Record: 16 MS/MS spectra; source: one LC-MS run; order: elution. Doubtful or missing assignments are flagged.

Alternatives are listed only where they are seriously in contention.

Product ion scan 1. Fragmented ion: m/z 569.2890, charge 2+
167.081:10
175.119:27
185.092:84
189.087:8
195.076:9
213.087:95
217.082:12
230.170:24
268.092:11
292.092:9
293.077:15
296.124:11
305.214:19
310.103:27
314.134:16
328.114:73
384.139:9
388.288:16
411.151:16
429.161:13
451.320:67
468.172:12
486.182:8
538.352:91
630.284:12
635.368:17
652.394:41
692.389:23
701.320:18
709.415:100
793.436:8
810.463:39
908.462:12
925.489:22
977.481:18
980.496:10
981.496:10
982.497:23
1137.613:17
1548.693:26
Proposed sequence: DPDTGNSK[TMTpro]
Confidence in the match: 0.99
Intensity explained: 76%; Measured neutral mass: 1136.563 Da
Explained peaks: {"y1": 451.32, "y2": 538.35, "y3": 652.39, "y4": 709.42, "y5": 810.46, "y6": 925.49, "b2": 213.09, "b3": 328.11, "b4": 429.16, "b5": 486.18, "y3-NH3": 635.37, "y4-NH3": 692.39, "y5-NH3": 793.44, "y6-NH3": 908.46, "b2-H2O": 195.08, "b3-H2O": 310.10, "b4-H2O": 411.15, "b5-H2O": 468.17, "a2": 185.09, "int DT-CO": 189.09, "int DT": 217.08, "int PDT-H2O": 296.12, "int PDT": 314.13, "intact tag": 305.21}

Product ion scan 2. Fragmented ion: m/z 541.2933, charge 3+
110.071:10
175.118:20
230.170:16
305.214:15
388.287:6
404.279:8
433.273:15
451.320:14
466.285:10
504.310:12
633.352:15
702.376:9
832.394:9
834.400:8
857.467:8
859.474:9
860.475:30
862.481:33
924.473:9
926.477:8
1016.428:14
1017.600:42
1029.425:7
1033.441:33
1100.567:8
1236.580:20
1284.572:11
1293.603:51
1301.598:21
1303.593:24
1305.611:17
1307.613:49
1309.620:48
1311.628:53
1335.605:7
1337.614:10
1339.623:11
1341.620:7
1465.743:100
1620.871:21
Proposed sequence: [TMTpro]-QAESASEAAK[TMTpro] with a sodium ion in place of a proton (+21.982 Da) (unlocalised)
Confidence in the match: 0.40
Measured neutral mass: 1620.858 Da
Explained peaks: {"y1": 451.32, "b1": 433.27, "b2": 504.31, "b3": 633.35, "y8-H2O": 1100.57, "b4-H2O": 702.38, "intact tag": 305.21}

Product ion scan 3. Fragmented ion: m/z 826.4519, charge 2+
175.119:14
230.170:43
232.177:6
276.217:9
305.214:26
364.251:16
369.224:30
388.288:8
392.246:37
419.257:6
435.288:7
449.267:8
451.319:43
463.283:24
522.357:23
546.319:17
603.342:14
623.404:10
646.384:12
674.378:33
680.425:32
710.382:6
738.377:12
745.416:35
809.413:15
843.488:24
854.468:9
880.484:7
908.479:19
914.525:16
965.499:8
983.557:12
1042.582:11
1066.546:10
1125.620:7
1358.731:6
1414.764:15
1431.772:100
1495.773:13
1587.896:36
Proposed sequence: [TMTpro]-SAM[Oxidation]GAAYGTAK[TMTpro]
Confidence in the match: 0.99
Intensity explained: 57%; Measured neutral mass: 1650.889 Da
Explained peaks: {"y1": 451.32, "y2": 522.36, "y3": 623.40, "y4": 680.43, "y5": 843.49, "y6": 914.53, "y8": 1042.58, "b1": 392.25, "b2": 463.28, "b5": 738.38, "b6": 809.41, "y9-CH4SO": 1125.62, "b3-CH4SO": 546.32, "b4-CH4SO": 603.34, "b5-CH4SO": 674.38, "b6-CH4SO": 745.42, "b7-CH4SO": 908.48, "b8-CH4SO": 965.50, "b9-CH4SO": 1066.55, "a1": 364.25, "a2": 435.29, "a5": 710.38, "intact tag": 305.21}

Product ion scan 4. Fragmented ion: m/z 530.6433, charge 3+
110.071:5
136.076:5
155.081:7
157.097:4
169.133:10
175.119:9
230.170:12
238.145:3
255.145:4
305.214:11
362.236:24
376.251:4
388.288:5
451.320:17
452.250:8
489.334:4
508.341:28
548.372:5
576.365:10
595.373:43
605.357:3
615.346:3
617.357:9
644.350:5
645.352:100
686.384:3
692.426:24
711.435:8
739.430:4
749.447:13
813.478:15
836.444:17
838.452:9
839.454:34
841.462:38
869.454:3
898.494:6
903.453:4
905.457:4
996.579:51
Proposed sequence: [TMTpro]-GP[Oxidation]P[Oxidation]GPVGPSGK[TMTpro]
Confidence in the match: 0.75
Measured neutral mass: 1588.908 Da
Explained peaks: {"y1": 451.32, "y2": 508.34, "y3": 595.37, "y4": 692.43, "y5": 749.45, "b1": 362.24, "b4": 645.35, "b7": 898.49, "a4": 617.36, "int GP": 155.08, "int VG": 157.10, "intact tag": 305.21}

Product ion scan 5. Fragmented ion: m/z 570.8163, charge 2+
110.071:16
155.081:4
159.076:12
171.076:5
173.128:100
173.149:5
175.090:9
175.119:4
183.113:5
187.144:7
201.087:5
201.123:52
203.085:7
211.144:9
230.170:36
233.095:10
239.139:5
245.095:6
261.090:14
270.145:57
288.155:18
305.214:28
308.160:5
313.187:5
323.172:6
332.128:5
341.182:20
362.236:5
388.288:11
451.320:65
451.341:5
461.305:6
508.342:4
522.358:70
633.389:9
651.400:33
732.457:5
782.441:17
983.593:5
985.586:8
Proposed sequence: SLSAMEAK[TMTpro]
Confidence in the match: 0.99
Intensity explained: 77%; Measured neutral mass: 1139.618 Da
Explained peaks: {"y1": 451.32, "y2": 522.36, "y3": 651.40, "y4": 782.44, "b2": 201.12, "b3": 288.16, "y3-H2O": 633.39, "b2-H2O": 183.11, "b3-H2O": 270.15, "b4-H2O": 341.18, "a2": 173.13, "int SA": 159.08, "int AM-CO": 175.09, "int EA": 201.09, "int AM": 203.09, "int ME-CO": 233.10, "int ME": 261.09, "int AME": 332.13, "intact tag": 305.21}

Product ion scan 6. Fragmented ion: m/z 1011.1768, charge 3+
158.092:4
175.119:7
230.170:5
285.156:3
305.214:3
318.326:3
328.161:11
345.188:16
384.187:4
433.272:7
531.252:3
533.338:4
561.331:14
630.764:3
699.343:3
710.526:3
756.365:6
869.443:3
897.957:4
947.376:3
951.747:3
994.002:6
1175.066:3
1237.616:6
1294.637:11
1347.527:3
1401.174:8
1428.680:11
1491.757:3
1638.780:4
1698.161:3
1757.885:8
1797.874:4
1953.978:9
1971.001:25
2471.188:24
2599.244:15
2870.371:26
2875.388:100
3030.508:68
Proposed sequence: [TMTpro]-QGAP[Oxidation]GASGDRGPP[Oxidation]GPVGPP[Oxidation]GLTGPAGEP[Oxidation]GR
Confidence in the match: 0.25
Measured neutral mass: 3030.509 Da
Explained peaks: {"y1": 175.12, "y3": 345.19, "y5": 531.25, "y7": 699.34, "y8": 756.37, "y13": 1237.62, "y14": 1294.64, "y19": 1757.89, "y21": 1971.00, "y27": 2471.19, "y29": 2599.24, "b1": 433.27, "b3": 561.33, "b16²⁺": 869.44, "b17²⁺": 897.96, "y1-NH3": 158.09, "y3-NH3": 328.16, "y20-NH3": 1797.87, "y21-NH3": 1953.98, "b19-H2O²⁺": 994.00, "a3": 533.34, "intact tag": 305.21}

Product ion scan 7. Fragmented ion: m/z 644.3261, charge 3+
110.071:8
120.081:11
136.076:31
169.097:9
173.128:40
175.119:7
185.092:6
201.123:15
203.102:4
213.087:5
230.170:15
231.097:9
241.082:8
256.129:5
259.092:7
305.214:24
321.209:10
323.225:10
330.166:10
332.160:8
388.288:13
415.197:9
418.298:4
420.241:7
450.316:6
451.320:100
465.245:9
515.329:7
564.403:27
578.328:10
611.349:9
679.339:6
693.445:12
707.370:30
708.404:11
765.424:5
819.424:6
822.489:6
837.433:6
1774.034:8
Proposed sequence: TVEMSPAYTEEELK[TMTpro]
Confidence in the match: 0.90
Intensity explained: 61%; Measured neutral mass: 1929.956 Da
Explained peaks: {"y1": 451.32, "y2": 564.40, "y3": 693.45, "y4": 822.49, "b2": 201.12, "b3": 330.17, "a2": 173.13, "int PA": 169.10, "int SP": 185.09, "int TE-CO": 203.10, "int TE-H2O": 213.09, "int TE": 231.10, "int EE-H2O": 241.08, "int SPA": 256.13, "int EE": 259.09, "int PAY": 332.16, "immonium Y": 136.08, "intact tag": 305.21}

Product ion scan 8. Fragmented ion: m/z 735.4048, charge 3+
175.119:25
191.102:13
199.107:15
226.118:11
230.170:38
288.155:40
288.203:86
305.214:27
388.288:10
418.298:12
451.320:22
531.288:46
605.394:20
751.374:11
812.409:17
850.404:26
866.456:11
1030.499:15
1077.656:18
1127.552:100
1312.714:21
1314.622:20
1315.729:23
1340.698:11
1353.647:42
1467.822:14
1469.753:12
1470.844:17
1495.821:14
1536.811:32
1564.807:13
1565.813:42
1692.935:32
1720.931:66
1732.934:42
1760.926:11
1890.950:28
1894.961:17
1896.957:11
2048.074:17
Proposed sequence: no reliable match
Measured neutral mass: 2203.193 Da

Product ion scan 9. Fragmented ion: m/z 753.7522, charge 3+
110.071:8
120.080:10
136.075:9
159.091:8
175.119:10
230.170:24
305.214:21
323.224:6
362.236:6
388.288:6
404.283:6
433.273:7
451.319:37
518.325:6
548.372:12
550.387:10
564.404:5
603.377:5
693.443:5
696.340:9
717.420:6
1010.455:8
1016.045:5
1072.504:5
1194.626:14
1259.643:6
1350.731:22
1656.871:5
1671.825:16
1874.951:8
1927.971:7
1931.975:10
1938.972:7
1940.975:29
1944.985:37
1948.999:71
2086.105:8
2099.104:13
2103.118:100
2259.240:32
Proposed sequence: [TMTpro]-GAGIGGLGITVEGPSESK[TMTpro] with a sodium ion in place of a proton (+21.982 Da) (unlocalised)
Confidence in the match: 0.40
Measured neutral mass: 2258.235 Da
Explained peaks: {"y1": 451.32, "y9": 1259.64, "y14": 1656.87, "b1": 362.24, "b2": 433.27, "b4": 603.38, "b6": 717.42, "p": 2259.24, "intact tag": 305.21}

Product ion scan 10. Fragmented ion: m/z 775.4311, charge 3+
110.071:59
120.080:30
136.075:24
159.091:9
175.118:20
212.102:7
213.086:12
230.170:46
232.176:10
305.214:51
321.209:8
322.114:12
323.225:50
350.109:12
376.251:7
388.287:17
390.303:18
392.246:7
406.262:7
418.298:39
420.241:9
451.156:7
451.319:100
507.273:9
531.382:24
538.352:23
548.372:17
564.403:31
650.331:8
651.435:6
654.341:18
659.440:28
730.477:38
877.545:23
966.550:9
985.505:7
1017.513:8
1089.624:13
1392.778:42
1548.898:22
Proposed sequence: [TMTpro]-ILQAFPDMHNSNISK[TMTpro] picked at isotope +1
Confidence in the match: 0.99
Intensity explained: 53%; Measured neutral mass: 2323.271 Da (M+1 peak)
Explained peaks: {"y1": 451.32, "y2": 538.35, "y3": 651.44, "y6": 966.55, "b1": 418.30, "b2": 531.38, "b3": 659.44, "b4": 730.48, "b5": 877.55, "b7": 1089.62, "a1": 390.30, "int PD": 213.09, "immonium H": 110.07, "immonium F": 120.08, "intact tag": 305.21}

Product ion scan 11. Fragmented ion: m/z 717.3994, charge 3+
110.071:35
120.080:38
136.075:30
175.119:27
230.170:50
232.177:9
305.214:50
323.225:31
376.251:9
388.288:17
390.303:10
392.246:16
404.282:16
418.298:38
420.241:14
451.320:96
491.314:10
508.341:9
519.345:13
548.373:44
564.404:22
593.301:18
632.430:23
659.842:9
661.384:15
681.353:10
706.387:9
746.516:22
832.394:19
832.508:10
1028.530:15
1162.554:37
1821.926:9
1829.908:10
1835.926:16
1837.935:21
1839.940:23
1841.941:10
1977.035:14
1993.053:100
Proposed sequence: [TMTpro]-SVLLDLTDSNVESK[TMTpro] with a sodium ion in place of a proton (+21.982 Da); the site is not settled
Confidence in the match: 0.35
Measured neutral mass: 2149.176 Da
Explained peaks: {"y1": 451.32, "y9²⁺": 659.84, "b1": 392.25, "b2": 491.31, "b5": 832.51, "intact tag": 305.21}

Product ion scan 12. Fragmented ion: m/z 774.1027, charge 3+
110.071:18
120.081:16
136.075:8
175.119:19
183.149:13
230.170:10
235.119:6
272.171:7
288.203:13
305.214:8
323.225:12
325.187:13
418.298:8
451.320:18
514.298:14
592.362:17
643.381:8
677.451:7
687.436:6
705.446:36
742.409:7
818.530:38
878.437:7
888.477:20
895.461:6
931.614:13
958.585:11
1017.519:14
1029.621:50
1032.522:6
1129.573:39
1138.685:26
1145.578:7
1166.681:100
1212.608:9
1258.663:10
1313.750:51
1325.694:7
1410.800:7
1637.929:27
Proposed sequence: [TMTpro]-LSSLIILM[Oxidation]PHH[Oxidation]VEPLER
Confidence in the match: 0.70
Measured neutral mass: 2319.286 Da
Explained peaks: {"y1": 175.12, "y4": 514.30, "y6": 742.41, "y7": 895.46, "y8": 1032.52, "y9": 1129.57, "b1": 418.30, "b3": 592.36, "b4": 705.45, "b5": 818.53, "b6": 931.61, "y7-NH3": 878.44, "y10-CH4SO": 1212.61, "y11-CH4SO": 1325.69, "b4-H2O": 687.44, "a4": 677.45, "immonium H": 110.07, "intact tag": 305.21}

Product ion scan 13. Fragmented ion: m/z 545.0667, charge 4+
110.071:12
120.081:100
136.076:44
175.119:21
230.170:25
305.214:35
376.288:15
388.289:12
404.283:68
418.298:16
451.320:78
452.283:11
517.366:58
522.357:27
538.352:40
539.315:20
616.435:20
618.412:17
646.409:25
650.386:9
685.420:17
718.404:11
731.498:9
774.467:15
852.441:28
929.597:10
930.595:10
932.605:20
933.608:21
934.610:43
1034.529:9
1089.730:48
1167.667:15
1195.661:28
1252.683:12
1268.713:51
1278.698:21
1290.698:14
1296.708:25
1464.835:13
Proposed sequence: unidentified
Measured neutral mass: 2176.238 Da

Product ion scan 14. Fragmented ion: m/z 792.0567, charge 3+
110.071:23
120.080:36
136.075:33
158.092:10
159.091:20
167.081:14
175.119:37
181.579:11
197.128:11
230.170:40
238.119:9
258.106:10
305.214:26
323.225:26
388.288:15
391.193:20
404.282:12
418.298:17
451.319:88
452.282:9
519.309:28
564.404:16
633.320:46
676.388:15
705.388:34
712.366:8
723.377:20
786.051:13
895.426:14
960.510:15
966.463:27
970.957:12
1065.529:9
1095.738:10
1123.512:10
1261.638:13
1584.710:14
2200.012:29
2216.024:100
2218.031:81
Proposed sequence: [TMTpro]-ELETQISELQEDLESER with a sodium ion in place of a proton (+21.982 Da) (unlocalised)
Confidence in the match: 0.40
Measured neutral mass: 2373.148 Da
Explained peaks: {"y1": 175.12, "y3": 391.19, "y5": 633.32, "y16²⁺": 970.96, "b3": 676.39, "y1-NH3": 158.09, "p-H2O³⁺": 786.05, "intact tag": 305.21}

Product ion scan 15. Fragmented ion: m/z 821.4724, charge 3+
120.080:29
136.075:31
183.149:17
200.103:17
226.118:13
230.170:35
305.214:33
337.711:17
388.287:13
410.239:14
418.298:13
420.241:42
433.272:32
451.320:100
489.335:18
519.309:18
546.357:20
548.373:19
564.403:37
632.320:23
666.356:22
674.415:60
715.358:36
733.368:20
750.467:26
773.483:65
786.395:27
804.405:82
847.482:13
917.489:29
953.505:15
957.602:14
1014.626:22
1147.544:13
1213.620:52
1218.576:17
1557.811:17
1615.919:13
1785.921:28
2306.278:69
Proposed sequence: [TMTpro]-VDLTNPEYTVVVEIIK[TMTpro] and a sodium ion in place of a proton (+21.982 Da), position not fixed by the fragments
Confidence in the match: 0.40
Measured neutral mass: 2461.395 Da
Explained peaks: {"y1": 451.32, "y2": 564.40, "y11": 1615.92, "b2": 519.31, "b5": 847.48, "b11": 1557.81, "b13": 1785.92, "immonium Y": 136.08, "intact tag": 305.21}

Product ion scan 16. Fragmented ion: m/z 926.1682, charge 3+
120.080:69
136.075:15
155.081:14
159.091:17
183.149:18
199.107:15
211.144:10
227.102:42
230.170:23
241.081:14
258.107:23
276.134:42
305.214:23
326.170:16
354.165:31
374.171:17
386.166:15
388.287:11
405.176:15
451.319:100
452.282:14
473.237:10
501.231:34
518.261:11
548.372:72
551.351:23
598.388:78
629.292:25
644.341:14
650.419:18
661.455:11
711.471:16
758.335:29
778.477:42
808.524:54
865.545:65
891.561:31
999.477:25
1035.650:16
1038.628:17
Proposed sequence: [TMTpro]-FVVQLFAEEWGQYVDLPK[TMTpro]
Confidence in the match: 0.90
Intensity explained: 41%; Measured neutral mass: 2775.483 Da
Explained peaks: {"y1": 451.32, "y2": 548.37, "y3": 661.46, "b1": 452.28, "b2": 551.35, "b3": 650.42, "b4": 778.48, "b5": 891.56, "b6": 1038.63, "int DLP": 326.17, "immonium F": 120.08, "immonium Y": 136.08, "immonium W": 159.09, "intact tag": 305.21}

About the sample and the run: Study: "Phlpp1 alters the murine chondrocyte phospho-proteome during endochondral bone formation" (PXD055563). Source species: Mus musculus. Experimental condition: material: chondrocytes; extract: total protein (unenriched); fraction: 06. The proteins underwent trypsin digestion. Measurements were performed with Orbitrap Fusion Lumos as the instrument.